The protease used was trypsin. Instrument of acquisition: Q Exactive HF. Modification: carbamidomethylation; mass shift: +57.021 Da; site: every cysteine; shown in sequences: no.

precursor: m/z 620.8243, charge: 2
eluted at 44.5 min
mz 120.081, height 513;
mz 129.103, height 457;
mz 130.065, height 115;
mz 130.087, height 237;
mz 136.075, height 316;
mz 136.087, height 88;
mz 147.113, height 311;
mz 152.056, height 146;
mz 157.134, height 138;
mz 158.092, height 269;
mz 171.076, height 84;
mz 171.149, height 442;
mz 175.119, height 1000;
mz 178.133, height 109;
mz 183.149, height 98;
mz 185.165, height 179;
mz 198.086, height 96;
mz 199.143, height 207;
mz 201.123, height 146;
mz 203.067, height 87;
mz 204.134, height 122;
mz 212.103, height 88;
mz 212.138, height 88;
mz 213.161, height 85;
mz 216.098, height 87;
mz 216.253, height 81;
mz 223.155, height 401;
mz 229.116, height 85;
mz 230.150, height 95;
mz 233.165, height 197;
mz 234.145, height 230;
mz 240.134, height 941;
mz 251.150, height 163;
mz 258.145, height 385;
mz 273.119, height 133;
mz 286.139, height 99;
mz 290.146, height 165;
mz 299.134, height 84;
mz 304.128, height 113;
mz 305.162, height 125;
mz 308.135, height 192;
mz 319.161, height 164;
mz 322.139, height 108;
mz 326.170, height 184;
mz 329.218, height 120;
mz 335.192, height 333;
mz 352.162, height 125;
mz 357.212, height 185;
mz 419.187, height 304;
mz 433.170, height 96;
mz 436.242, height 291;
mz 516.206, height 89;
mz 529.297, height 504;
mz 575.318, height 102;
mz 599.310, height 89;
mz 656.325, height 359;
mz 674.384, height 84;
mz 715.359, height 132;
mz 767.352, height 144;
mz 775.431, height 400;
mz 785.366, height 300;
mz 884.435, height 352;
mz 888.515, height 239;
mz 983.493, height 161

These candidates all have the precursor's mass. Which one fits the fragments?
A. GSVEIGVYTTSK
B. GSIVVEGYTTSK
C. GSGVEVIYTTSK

B - GSIVVEGYTTSK. Matching b and y ions: 5 for A, 11 for B and 5 for C.

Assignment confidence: confident, 99%
Peak annotations: {"y1": 147.11, "y2": 234.15, "y3": 335.19, "y4": 436.24, "y5": 599.31, "y6": 656.33, "y7": 785.37, "y8": 884.44, "y9": 983.49, "b3": 258.15, "b4": 357.21, "y1-H2O": 129.10, "y1-NH3": 130.09, "y7-H2O": 767.35, "b3-H2O": 240.13, "a3": 230.15, "a4": 329.22, "internal VEG": 286.14, "internal GYT-H2O": 304.13, "internal GYT": 322.14, "immonium Y": 136.08}